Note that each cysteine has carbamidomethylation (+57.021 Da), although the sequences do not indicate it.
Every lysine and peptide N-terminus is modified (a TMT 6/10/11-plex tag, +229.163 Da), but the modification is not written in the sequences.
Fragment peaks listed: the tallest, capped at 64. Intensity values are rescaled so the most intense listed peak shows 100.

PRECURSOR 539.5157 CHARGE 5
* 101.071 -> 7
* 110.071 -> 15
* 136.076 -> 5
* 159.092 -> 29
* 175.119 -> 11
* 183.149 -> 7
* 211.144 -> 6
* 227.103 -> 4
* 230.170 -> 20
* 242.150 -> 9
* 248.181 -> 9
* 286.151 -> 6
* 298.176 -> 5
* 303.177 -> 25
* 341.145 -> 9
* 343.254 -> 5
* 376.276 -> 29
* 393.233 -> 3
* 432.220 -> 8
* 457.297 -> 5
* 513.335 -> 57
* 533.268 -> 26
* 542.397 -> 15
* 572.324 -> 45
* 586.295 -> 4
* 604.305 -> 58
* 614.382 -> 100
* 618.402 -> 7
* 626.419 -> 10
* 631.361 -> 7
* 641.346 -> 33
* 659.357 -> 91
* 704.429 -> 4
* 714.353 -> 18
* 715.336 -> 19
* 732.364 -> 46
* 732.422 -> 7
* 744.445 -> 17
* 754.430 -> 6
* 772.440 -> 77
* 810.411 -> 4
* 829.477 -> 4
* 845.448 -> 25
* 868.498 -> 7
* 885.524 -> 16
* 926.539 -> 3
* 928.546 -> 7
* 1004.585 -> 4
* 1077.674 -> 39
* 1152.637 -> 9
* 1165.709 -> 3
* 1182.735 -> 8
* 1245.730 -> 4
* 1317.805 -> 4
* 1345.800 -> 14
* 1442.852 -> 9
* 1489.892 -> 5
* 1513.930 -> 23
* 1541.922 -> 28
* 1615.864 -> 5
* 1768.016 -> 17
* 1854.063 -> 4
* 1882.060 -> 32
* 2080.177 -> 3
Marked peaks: 376.276 y1 +K | 513.335 y2 +H | 626.419 y3 +L | 926.539 y5 +NW | 1152.637 y7 +PE | 2080.177 y13 | 614.382 b3 +RLD | 1182.735 b6 +PNK | 1345.800 b7 +Y | 1442.852 b8 +P | 1541.922 b9 +V | 1768.016 b11 +PE | 1882.060 b12 +N | 1165.709 b6-NH3 | 1317.805 a7 | 1513.930 a9 | 1854.063 a12 | 341.145 internal PEN | 732.422 internal PNKY | 829.477 internal PNKYP | 928.546 internal PNKYPV | 110.071 imm(H) | 136.076 imm(Y) | 159.092 imm(W) | 230.170 whole tag
Best match: RLDPNKYPVPENWLHK 99%
Molecular formula: C117[13C]12H200N29[15N]3O30 | Calculated mass: 2692.5422 Da | Intensity explained: 39% | Bond coverage: 10 of 15 | From protein: Flap endonuclease 1 (FEN1, P39748) | Protein's organism: Homo sapiens | Measured neutral mass: 2692.542 Da

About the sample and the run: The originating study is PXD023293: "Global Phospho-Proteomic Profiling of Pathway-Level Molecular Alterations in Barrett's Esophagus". Taxon: Homo sapiens. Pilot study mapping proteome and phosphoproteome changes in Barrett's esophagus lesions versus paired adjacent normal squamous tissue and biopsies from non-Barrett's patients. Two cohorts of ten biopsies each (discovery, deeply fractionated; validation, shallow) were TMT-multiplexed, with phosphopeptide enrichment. Conditions of this sample: material: esophageal biopsy; multiplexed: Barrett's esophagus, paired adjacent normal and non-Barrett's control biopsies. Digestion of the proteins employed trypsin. Run on Q Exactive HF-X. The peak lists were processed by MaxQuant, which moves fragments of known charge to their 1+ m/z.